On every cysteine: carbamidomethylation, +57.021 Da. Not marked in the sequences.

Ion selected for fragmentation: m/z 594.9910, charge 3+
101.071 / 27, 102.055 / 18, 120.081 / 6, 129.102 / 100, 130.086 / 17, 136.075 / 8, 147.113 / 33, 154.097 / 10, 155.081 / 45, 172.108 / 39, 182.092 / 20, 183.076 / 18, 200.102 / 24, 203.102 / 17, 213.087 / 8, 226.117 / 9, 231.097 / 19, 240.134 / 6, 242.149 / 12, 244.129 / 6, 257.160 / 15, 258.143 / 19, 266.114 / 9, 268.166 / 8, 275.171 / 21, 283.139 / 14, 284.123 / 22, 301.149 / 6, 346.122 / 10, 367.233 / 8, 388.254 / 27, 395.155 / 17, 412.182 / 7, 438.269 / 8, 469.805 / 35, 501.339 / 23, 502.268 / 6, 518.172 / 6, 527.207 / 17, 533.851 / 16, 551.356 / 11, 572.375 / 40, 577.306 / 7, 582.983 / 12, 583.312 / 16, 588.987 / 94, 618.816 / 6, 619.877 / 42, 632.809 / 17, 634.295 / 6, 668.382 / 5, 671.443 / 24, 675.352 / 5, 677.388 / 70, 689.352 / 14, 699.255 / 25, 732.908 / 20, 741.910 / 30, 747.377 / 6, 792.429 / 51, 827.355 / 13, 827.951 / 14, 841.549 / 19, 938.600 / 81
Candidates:
1) QATEDGDKPGLVAILQK, near certain
Molecular formula: C77H131N21O27
Precursor mass error: -0.6 ppm
Matched intensity: 90%
Bond coverage: 14 of 16
Stretches of unproven order: G6-D7, G10-L11
Fragment matches: 101.071 a1+; 102.055 Imm-E; 129.102 y1-H2O+; 130.086 y1-NH3+; 147.113 y1+; 155.081 int PG; 172.108 a2+; 182.092 b2-H2O+; 183.076 b2-NH3+; 200.102 b2+; 203.102 int TE-CO; 213.087 int TE-H2O; 231.097 int TE; 242.149 int LQ; 244.129 int DK; 257.160 y2-H2O+; 258.143 y2-NH3+; 268.166 int PGL; 275.171 y2+; 283.139 b3-H2O+; 284.123 b3-NH3+; 301.149 b3+; 346.122 int TED; 367.233 int PGLV; 388.254 y3+; 412.182 b4-H2O+; 438.269 int PGLVA; 469.805 y9++; 501.339 y4+; 527.207 b5-H2O+; 533.851 y10++; 551.356 int PGLVAI; 572.375 y5+; 588.987 precursor-H2O+++; 619.877 y12++; 632.809 b13-H2O++; 668.382 y13-H2O++; 671.443 y6+; 677.388 y13++; 689.352 b14-H2O++; 699.255 b7-H2O+; 732.908 y14-H2O++; 741.910 y14++; 792.429 y15++; 827.355 b8-H2O+; 827.951 y16++; 841.549 y8+; 938.600 y9+

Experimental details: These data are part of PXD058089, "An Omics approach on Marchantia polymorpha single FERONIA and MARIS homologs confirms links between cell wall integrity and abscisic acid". The sample was taken from Marchantia polymorpha. Sample conditions: run type: fraction series; material: thallus with rhizoids; pooled conditions: Tak-1, Tak-2, Mpfer-1, Mpmri-1; extract: strong cation exchange fractionation; fraction: SCX fraction 7. Protease used: trypsin. Fragmentation was carried out by HCD, with Q Exactive Plus as the instrument.